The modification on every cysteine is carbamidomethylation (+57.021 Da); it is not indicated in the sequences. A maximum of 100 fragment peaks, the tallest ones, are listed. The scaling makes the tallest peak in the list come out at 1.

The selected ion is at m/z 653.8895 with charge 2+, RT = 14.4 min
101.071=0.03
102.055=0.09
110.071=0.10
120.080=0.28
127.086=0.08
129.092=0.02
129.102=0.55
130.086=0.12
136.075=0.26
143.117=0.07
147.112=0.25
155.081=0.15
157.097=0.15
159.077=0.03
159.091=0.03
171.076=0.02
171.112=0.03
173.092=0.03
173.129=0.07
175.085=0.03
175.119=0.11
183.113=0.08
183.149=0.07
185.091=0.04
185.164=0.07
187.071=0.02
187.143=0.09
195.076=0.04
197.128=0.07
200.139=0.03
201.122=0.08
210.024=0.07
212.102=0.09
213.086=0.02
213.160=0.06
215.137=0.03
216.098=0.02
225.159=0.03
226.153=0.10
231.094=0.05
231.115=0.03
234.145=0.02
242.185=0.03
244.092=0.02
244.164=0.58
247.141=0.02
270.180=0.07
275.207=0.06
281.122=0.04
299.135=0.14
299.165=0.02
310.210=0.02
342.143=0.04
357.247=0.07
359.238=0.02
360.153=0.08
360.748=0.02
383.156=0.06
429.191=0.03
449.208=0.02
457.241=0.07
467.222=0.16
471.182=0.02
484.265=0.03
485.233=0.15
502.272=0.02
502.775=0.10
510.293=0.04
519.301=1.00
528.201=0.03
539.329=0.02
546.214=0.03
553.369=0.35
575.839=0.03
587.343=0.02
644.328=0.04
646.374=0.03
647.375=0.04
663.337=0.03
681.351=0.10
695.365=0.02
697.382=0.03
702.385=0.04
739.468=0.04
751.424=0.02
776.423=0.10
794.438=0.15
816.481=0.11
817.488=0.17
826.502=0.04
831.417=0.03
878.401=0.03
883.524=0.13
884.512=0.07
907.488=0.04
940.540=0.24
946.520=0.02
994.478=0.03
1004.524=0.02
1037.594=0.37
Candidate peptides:
#1 GVIPGGSSVPVLPK (99%)
Modifications: none
Theoretical neutral mass: 1305.7656 Da
Precursor mass error: -0.9 ppm
Matched intensity: 56%
Bond coverage: 10 of 13
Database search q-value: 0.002
Protein match: NADH dehydrogenase [ubiquinone] flavoprotein 1, mitochondrial (ndufv1, Q54I90)
Species: Dictyostelium discoideum
Neutral mass: 1305.764 Da
Residues whose order the peaks leave open: G1-V2, S8-V9, P10-V11
Annotated peaks: 127.086 internal-PG-28, 129.102 a2, 130.086 y1-17, 147.112 y1, 155.081 internal-PG, 157.097 b2, 185.164 internal-VI-28, 197.128 internal-VP, 212.102 internal-PGG, 213.160 internal-VI, 226.153 y2-18, 242.185 a3, 244.164 y2, 270.180 b3, 299.135 internal-PGGS, 310.210 internal-VIP, 357.247 y3, 485.233 internal-PGGSSV, 510.293 y11-18(2+), 519.301 y11(2+), 553.369 y5, 575.839 y12(2+), 739.468 y7, 826.502 y8, 883.524 y9, 940.540 y10, 1037.594 y11

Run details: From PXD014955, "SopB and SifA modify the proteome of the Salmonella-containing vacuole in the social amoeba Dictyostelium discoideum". Species listed for the study: Dictyostelium discoideum and Salmonella enterica subsp. enterica serovar Typhimurium str. 14028S. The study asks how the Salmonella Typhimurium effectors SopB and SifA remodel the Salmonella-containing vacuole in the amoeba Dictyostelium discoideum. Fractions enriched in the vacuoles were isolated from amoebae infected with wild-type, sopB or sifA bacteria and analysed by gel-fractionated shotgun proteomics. Experimental condition: fraction: gel slice 5. Enzyme used for proteolysis: trypsin. Spectra were acquired by HCD fragmentation; the instrument was Q Exactive.